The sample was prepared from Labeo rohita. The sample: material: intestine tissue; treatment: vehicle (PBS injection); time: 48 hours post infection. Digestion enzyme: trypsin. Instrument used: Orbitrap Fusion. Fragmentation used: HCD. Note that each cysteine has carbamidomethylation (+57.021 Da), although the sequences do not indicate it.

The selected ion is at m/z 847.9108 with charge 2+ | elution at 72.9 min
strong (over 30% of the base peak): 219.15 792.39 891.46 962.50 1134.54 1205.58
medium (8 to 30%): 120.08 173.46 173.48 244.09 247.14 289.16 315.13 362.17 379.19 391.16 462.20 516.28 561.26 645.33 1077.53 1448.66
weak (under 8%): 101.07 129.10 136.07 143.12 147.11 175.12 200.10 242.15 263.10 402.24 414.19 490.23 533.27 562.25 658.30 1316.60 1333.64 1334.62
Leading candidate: VFDQAGDAVFENINR, probability 99%
Modifications: none
Bond coverage: 13 of 14
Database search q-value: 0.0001
From protein: Complex III subunit 9 (H4Q32_019711, A0ABQ8LMI2)
Assigned peaks: [(1134.54, "y10"), (792.39, "y6"), (1205.58, "y11"), (962.50, "y8"), (219.15, "a2"), (891.46, "y7"), (120.08, "F immonium"), (1448.66, "y13"), (247.14, "b2"), (1077.53, "y9"), (645.33, "y5"), (362.17, "b3"), (244.09, "int. DQ"), (516.28, "y4"), (391.16, "int. FDQ"), (315.13, "int. DQA"), (561.26, "b5"), (289.16, "y2"), (462.20, "int. FDQA"), (490.23, "b4"), (263.10, "int. FD"), (1333.64, "y12"), (175.12, "y1"), (402.24, "y3"), (101.07, "Q immonium"), (200.10, "int. QA"), (533.27, "a5")]